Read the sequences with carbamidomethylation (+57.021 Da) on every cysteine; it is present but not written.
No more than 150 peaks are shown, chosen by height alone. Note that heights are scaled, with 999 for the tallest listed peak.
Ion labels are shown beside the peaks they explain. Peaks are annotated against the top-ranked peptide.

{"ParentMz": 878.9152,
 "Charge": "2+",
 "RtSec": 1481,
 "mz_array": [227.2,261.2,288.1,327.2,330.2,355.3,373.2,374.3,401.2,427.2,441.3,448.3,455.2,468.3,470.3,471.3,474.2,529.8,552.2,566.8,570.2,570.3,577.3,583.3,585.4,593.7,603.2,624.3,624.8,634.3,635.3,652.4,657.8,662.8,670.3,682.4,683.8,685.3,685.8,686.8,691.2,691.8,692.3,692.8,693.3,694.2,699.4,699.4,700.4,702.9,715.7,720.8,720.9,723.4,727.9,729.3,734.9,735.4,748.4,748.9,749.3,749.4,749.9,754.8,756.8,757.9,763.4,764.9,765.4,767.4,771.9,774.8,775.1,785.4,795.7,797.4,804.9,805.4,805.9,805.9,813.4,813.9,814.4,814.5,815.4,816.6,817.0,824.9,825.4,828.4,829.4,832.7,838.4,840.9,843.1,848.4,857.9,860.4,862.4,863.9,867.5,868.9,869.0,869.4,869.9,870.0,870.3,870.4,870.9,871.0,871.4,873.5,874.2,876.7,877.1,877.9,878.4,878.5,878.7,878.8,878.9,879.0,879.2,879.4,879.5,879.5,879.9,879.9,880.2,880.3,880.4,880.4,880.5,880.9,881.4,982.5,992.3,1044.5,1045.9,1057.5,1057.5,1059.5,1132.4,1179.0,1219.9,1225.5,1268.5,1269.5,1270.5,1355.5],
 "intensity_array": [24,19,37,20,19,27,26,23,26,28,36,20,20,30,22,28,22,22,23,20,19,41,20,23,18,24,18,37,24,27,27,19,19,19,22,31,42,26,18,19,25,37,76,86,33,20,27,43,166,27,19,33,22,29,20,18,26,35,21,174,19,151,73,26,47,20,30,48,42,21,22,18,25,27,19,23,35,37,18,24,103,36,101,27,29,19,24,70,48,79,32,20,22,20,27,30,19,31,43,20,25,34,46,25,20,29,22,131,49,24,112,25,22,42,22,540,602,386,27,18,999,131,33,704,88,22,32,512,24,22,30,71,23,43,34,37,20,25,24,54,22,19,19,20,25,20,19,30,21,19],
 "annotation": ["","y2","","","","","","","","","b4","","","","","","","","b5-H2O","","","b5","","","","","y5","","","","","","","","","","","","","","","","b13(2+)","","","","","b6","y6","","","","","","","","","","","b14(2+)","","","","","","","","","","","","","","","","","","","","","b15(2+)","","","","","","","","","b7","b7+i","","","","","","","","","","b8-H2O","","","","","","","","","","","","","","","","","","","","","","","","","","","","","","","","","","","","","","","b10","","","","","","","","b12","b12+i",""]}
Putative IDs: {"KQAIEEEGGDPDNIEL": "almost certain, 99%"}
Molecular formula: C73H117N19O31
Monoisotopic mass: 1755.8163 Da
Error: -0.3 ppm
Backbone bonds with an ion: 10 of 15
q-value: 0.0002
Protein match: SAFB-like transcription modulator (SLTM, Q9NWH9)
Residues: 53-68
Protein's organism: Homo sapiens

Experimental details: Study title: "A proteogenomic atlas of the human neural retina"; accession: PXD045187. Source organism: Homo sapiens. Retina homogenised, reduced/alkylated, in-solution digestion with trypsin, chymotrypsin or LysC+AspN; Evosep One C18 (30 samples/day), timsTOF Pro 2, positive mode dda-PASEF. Sample details: material: neural retina; clinical group: healthy (no visual impairment). Digestion enzyme: chymotrypsin. Recorded on timsTOF Pro 2. Fragments were measured at unit resolution, so match them within 0.5 m/z.